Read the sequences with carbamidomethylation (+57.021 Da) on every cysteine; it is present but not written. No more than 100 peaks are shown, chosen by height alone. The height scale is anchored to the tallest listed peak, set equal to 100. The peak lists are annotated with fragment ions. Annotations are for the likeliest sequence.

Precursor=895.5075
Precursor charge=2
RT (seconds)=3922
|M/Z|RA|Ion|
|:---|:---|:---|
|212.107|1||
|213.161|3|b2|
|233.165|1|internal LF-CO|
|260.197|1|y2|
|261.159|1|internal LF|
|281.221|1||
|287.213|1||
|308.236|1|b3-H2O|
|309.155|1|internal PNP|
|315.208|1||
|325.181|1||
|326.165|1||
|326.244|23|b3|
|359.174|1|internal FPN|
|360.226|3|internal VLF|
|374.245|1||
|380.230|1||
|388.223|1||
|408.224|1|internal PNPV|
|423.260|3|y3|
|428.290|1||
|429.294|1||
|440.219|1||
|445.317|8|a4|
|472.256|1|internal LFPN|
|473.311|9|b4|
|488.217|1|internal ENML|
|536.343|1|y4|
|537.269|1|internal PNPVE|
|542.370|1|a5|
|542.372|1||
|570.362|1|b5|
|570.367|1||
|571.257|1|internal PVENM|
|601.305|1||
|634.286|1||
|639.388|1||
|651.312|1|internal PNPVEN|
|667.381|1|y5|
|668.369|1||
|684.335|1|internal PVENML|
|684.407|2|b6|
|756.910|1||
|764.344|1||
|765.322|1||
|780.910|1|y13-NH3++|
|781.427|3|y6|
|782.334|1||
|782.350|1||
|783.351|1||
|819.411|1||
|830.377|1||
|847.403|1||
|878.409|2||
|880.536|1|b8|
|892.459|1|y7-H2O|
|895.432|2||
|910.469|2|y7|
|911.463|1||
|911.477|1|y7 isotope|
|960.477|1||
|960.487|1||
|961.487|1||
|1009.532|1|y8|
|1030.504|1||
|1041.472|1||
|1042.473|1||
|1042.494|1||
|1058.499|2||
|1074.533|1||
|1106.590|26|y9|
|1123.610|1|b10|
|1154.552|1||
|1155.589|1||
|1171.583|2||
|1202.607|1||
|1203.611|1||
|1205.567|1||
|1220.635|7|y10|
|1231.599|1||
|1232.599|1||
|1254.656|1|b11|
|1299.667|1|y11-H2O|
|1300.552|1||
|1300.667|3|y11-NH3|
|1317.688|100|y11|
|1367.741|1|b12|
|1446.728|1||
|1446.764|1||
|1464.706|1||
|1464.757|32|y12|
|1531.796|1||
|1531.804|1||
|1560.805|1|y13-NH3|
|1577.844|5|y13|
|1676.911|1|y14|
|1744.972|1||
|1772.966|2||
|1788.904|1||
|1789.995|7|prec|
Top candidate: IVLFPNPVENMLYIK (confident)
Mods: none | Monoisotopic mass: 1788.9848 Da | Share of listed intensity explained: 88% | Bonds covered: 13 of 14 | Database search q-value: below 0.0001 | Observed mass: 1789.000 Da | Order not fixed by the main ion series: I14-K15

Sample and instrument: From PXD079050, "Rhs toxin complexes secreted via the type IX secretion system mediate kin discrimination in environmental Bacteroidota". The sample was taken from Chryseobacterium nematophagum. Recorded for this sample: material: culture supernatant (secreted proteins); genotype: wild type; time: overnight culture; extract: TCA precipitation. Cleavage enzyme: trypsin. These spectra were measured on timsTOF HT.